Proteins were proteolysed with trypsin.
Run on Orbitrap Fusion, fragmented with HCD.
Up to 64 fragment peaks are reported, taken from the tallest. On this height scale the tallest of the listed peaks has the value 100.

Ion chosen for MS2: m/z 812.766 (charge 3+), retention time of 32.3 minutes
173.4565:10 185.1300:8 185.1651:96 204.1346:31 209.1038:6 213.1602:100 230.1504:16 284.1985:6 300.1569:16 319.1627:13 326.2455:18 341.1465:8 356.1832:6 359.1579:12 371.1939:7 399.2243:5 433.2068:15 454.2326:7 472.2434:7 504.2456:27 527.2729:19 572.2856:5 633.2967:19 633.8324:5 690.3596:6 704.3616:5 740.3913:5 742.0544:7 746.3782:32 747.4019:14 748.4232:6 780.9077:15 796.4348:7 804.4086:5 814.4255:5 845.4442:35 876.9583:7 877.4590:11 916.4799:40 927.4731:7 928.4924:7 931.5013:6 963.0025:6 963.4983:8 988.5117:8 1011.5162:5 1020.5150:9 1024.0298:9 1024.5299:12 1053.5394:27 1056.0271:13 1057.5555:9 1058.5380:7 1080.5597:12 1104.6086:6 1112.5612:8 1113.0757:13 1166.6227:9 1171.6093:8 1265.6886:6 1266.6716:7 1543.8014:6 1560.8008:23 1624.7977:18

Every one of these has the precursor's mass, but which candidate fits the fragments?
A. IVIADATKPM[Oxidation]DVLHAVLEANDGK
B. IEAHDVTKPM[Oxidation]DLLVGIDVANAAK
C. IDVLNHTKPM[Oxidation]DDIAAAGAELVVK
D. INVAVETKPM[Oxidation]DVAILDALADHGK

A, peptide IVIADATKPM[Oxidation]DVLHAVLEANDGK. Ion types: b and y; matched: 22 for A, 1 for B, 1 for C and 1 for D.

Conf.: very high, 99%
Peak annotations: 185.13 IA internal; 185.17 a2; 204.13 y2; 209.10 HA internal; 213.16 b2; 230.15 TK internal; 284.20 VIA internal; 300.16 IAD internal; 319.16 y3; 326.25 b3; 359.16 ADAT internal; 371.19 IADA internal; 399.22 VIAD internal; 433.21 y4; 504.25 y5; 527.27 y10^2; 633.30 y6; 704.36 y20^3; 742.05 y21^3; 746.38 y7; 796.43 b15^2; 804.41 y15-NH3^2; 845.44 y8; 876.96 y16^2; 877.46 y16^2 iso1; 916.48 y9; 927.47 y17^2; 963.00 y18^2; 963.50 y18^2 iso1; 988.51 y19-CH4SO^2; 1011.52 y19-H2O^2; 1020.52 y19^2; 1024.03 y20-CH4SO^2; 1024.53 y20-CH4SO^2 iso1; 1053.54 y10; 1056.03 y20^2; 1112.56 y21^2; 1166.62 y11; 1171.61 b11; 1265.69 y12; 1560.80 y15-CH4SO; 1624.80 y15